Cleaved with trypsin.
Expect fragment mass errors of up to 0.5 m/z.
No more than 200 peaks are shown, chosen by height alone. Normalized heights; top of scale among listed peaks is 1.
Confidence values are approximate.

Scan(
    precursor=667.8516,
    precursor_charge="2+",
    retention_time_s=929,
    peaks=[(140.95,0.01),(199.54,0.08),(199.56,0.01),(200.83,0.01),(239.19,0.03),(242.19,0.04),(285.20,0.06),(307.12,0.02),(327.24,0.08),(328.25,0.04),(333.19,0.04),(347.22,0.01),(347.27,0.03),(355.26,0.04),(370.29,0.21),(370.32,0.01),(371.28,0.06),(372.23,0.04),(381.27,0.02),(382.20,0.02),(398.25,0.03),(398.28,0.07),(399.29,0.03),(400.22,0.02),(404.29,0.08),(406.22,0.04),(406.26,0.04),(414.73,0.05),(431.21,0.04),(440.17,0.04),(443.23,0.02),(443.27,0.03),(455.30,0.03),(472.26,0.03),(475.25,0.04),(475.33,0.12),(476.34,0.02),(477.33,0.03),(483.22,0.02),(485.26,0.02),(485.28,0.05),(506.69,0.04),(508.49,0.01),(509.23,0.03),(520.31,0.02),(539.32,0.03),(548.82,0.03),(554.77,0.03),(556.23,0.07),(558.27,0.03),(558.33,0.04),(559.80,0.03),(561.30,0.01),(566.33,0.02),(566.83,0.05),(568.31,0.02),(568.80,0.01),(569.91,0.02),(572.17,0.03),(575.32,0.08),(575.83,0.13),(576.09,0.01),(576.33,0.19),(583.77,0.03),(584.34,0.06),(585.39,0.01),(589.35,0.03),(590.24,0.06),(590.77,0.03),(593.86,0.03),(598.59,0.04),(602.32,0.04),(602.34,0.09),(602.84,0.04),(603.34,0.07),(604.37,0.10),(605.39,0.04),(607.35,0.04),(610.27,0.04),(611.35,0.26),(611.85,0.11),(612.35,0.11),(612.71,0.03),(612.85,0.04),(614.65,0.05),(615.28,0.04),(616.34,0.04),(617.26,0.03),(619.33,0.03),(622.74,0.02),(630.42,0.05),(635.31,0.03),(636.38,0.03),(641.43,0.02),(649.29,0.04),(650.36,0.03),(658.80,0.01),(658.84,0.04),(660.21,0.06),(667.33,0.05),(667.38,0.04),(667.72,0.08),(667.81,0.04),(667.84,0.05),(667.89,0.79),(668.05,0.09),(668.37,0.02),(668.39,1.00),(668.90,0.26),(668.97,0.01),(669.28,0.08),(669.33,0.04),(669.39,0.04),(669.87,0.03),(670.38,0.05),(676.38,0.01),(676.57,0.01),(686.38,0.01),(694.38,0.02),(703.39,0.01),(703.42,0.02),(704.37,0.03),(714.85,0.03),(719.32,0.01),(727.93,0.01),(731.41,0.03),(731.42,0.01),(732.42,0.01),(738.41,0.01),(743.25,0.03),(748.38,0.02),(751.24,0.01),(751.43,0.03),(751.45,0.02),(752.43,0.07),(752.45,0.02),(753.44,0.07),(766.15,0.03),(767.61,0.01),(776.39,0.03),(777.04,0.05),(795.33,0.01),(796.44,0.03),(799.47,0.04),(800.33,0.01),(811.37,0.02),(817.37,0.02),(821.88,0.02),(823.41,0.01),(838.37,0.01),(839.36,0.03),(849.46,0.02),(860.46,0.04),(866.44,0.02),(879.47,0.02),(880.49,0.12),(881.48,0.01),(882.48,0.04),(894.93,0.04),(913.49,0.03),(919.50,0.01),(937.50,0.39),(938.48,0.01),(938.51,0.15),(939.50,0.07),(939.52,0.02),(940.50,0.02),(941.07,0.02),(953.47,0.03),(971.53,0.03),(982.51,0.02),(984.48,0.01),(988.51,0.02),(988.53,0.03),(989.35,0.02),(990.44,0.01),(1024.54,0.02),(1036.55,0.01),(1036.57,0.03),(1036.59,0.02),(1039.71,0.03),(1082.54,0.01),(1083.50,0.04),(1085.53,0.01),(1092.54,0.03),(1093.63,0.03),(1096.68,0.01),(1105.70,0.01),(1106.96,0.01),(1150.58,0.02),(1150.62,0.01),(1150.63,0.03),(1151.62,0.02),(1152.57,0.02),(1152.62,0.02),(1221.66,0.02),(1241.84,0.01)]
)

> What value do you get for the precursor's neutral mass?
Applying (m/z − 1.00728) × 2 yields 1333.689 Da.

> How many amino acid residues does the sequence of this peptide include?
14 residues in total.

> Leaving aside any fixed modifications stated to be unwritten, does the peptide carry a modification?
The answer is no.

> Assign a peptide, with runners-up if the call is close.
IAGGVGEFEAGISK
Confidence in the match: 99%

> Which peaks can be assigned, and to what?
[(347.27, "y3 +ISK"), (404.29, "y4 +G"), (475.33, "y5 +A"), (604.37, "y6 +E"), (751.43, "y7 +F"), (880.49, "y8 +E"), (937.50, "y9 +G"), (1036.57, "y10 +V"), (1093.63, "y11 +G"), (1150.63, "y12 +G"), (575.83, "y12^2+"), (1221.66, "y13 +A"), (611.35, "y13^2+"), (242.19, "b3 +IAG"), (398.28, "b5 +GV"), (455.30, "b6 +G"), (584.34, "b7 +E"), (731.41, "b8 +F"), (860.46, "b9 +E"), (988.53, "b11 +AG"), (919.50, "y9-18"), (566.33, "b7-18"), (913.49, "b10-18"), (370.29, "a5"), (703.42, "a8"), (658.84, "p-18^2+"), (476.34, "y5 M+1"), (585.39, "b7 M+1"), (605.39, "y6 M+1"), (881.48, "y8 M+1"), (938.48, "y9 M+1"), (1151.62, "y12 M+1")]

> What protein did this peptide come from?
Elongation factor 1-alpha (TEF1, P02994), residues 116 to 129.

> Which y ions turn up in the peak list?
y3, y4, y5, y6, y7, y8, y9, y10, y11, y12 and y13.

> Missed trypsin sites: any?
Zero missed sites.